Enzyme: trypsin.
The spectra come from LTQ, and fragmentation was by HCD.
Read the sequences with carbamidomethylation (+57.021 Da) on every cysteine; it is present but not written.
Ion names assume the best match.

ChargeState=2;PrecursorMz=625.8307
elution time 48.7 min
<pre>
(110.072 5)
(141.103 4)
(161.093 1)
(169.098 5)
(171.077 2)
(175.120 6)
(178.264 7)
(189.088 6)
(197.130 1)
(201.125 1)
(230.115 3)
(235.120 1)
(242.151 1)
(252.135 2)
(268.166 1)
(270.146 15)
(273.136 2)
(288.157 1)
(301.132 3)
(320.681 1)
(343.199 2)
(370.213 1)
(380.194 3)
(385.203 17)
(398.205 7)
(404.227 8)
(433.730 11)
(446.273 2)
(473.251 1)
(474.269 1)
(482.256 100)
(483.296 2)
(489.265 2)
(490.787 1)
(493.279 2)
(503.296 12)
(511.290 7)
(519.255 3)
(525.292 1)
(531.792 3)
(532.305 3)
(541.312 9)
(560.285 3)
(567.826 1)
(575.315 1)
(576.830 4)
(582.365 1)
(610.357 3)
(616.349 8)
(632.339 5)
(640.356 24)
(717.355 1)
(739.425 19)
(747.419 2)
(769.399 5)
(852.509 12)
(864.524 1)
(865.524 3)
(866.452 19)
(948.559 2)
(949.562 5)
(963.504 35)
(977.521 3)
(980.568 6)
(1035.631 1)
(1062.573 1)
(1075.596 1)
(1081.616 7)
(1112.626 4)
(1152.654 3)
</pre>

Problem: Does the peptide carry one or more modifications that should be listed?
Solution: No, there is none to report.

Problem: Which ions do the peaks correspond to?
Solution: 110.072: H immonium, 161.093: a2, 171.077: b2-H2O, 175.120: y1, 189.088: b2, 197.130: int. VP, 230.115: int. AGT, 235.120: int. PH, 270.146: b3-H2O, 288.157: b3, 404.227: y4, 433.730: y8²⁺, 473.251: y9-H2O²⁺, 519.255: y5, 531.792: y10²⁺, 560.285: int. PPHID, 632.339: y6, 769.399: y7, 866.452: y8, 963.504: y9, 1062.573: y10

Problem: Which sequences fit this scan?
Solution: TSVPPHIDAGTR (prob. 0.99)

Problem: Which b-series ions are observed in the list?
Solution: b2 and b3.